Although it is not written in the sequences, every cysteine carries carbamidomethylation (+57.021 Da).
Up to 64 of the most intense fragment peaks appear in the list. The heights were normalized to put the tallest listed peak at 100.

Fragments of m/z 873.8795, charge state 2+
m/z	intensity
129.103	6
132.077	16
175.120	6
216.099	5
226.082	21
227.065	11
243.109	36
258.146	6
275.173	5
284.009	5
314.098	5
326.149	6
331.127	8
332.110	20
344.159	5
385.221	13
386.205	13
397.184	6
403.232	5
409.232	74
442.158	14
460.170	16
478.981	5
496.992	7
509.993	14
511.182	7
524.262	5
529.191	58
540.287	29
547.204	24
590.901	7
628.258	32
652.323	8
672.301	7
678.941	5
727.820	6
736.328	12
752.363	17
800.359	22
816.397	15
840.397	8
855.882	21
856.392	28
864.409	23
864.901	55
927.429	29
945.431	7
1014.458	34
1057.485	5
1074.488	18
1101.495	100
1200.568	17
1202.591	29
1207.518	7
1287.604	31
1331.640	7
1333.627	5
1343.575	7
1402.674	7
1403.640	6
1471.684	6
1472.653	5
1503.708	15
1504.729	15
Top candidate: [Acetyl]-SDSQSVSSSSTQDPHR [fairly confident, 90%]
Modified residues: acetylation on the N-terminus
Elemental formula: C67H107N23O32
Calculated mass: 1745.7452 Da
Error: -0.5 ppm
Backbone bonds with an ion: 11 of 15
Source protein: Beta-galactoside alpha-2,6-sialyltransferase 1 (ST6GAL1, P15907)
Location: 58-73
Precursor neutral mass: 1745.744 Da
Explained peaks: [(175.120, "y1"), (216.099, "int. SQ"), (227.065, "b2-H2O"), (314.098, "b3-H2O"), (331.127, "int. DSQ"), (332.110, "b3"), (409.232, "y3"), (442.158, "b4-H2O"), (460.170, "b4"), (524.262, "y4"), (529.191, "b5-H2O"), (547.204, "b5"), (628.258, "b6-H2O"), (652.323, "y5"), (736.328, "y6-NH3"), (800.359, "y15-H2O++"), (840.397, "y7"), (927.429, "y8"), (1014.458, "y9"), (1101.495, "y10"), (1200.568, "y11"), (1287.604, "y12")]

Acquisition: Sample: Homo sapiens. Which fragmentation method? HCD.